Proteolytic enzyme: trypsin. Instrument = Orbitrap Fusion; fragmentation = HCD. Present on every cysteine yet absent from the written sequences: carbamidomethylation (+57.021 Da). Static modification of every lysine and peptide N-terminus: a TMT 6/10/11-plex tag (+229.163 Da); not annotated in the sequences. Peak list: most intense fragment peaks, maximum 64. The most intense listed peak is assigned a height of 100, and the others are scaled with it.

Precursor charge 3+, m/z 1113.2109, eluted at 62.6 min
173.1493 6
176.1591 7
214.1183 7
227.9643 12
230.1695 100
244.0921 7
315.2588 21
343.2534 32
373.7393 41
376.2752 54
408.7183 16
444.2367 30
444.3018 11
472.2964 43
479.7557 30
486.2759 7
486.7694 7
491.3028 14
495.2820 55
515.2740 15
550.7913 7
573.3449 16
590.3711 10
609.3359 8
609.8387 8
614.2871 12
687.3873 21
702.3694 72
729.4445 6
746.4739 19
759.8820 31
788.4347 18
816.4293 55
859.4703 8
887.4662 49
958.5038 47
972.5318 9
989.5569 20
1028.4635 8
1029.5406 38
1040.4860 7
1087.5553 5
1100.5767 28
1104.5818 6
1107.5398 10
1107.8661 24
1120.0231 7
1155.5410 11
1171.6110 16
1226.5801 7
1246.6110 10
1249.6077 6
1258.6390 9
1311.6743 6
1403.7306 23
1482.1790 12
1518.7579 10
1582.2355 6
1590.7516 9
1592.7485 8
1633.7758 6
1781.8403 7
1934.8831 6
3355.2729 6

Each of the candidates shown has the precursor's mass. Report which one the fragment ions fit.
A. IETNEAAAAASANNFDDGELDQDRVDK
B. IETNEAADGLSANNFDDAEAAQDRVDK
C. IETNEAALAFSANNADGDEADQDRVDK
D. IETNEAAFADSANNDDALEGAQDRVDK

A - IETNEAAAAASANNFDDGELDQDRVDK.

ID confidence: 0.99
Assignments: internal-AAA 214.1183 | intact tag 230.1695 | internal-NE 244.0921 | a1+ 315.2588 | b1+ 343.2534 | y4++ 373.7393 | y1+ 376.2752 | a2+ 444.3018 | b2+ 472.2964 | y6-H2O++ 486.2759 | y6-NH3++ 486.7694 | y2+ 491.3028 | y6++ 495.2820 | b3+ 573.3449 | y3+ 590.3711 | y8++ 609.3359 | y8++ 13C 609.8387 | b4+ 687.3873 | y10++ 702.3694 | y4-NH3+ 729.4445 | y4+ 746.4739 | y11++ 759.8820 | a5+ 788.4347 | b5+ 816.4293 | a6+ 859.4703 | b6+ 887.4662 | b7+ 958.5038 | y6-NH3+ 972.5318 | y6+ 989.5569 | b8+ 1029.5406 | y16++ 1040.4860 | y7-NH3+ 1087.5553 | b9+ 1100.5767 | y7+ 1104.5818 | prec-NH3+++ 1107.5398 | prec-NH3+++ 13C 1107.8661 | b10+ 1171.6110 | b11+ 1258.6390 | b12-H2O+ 1311.6743 | y10+ 1403.7306 | y11+ 1518.7579 | y12+ 1633.7758 | b17+ 1934.8831